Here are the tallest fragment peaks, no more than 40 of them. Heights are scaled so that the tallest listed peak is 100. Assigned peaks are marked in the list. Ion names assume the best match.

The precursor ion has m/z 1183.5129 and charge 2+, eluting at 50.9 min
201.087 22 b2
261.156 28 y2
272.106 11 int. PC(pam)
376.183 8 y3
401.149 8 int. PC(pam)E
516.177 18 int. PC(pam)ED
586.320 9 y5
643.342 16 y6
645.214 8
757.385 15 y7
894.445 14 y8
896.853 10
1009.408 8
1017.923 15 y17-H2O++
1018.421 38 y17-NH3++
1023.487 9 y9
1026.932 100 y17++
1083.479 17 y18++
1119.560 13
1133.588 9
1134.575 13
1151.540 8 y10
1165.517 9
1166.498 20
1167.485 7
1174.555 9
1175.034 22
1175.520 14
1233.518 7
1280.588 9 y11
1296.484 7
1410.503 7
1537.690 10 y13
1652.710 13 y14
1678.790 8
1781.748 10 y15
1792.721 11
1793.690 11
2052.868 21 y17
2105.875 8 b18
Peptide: AEIPC(pam)EDEQEQEHNGPLDNK, 99%
Elemental formula: C96H148N28O40S
Monoisotopic mass: 2365.0128 Da
Precursor mass error: -0.7 ppm
Backbone bonds with an ion: 14 of 19
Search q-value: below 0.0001
From protein: SRSF protein kinase 1 (SRPK1, Q96SB4)

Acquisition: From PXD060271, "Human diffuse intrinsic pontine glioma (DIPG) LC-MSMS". The biological source of the sample is Homo sapiens. Protease for the digest: trypsin. Instrument: Q Exactive HF; fragmentation: HCD.